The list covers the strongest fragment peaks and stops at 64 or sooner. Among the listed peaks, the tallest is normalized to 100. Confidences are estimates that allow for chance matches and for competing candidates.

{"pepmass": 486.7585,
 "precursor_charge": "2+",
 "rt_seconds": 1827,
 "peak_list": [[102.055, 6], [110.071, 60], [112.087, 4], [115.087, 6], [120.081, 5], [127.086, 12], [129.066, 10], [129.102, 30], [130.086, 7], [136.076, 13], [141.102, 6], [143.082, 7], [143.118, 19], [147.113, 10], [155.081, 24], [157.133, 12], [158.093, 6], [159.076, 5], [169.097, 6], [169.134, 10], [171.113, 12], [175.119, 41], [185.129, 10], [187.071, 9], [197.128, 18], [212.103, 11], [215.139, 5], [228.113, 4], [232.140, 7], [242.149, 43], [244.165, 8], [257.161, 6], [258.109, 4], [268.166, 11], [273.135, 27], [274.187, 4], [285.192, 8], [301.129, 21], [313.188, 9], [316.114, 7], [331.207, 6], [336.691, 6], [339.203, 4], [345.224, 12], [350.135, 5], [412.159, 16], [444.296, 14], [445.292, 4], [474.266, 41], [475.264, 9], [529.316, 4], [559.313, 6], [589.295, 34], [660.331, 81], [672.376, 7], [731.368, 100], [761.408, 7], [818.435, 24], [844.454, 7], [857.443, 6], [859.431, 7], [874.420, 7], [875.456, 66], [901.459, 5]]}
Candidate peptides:
* AGLAADEAVR | 99%
Monoisotopic mass: 971.5036 Da | Precursor error: -1.2 ppm | Cleavages seen: 8 of 9 | Protein's organism: Cupriavidus metallidurans | Observed mass: 971.502 Da | Residues the ladder does not order: A1-G2
Peak identities: 102.055 imm E, 112.087 imm R-NH3, 129.066 b2, 158.093 y1-NH3, 175.119 y1, 242.149 b3, 257.161 y2-NH3, 258.109 int AAD, 274.187 y2, 285.192 a4, 313.188 b4, 316.114 int ADE, 345.224 y3, 474.266 y4, 589.295 y5, 660.331 y6, 731.368 y7, 844.454 y8

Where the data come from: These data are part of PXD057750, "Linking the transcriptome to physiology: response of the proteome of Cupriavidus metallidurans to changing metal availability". The sample under study is from Cupriavidus metallidurans CH34. Recorded for this sample: medium: Tris-buffered mineral salt medium with sodium gluconate. Protease: trypsin. Instrument: Orbitrap Exploris 480 (fragmentation by HCD).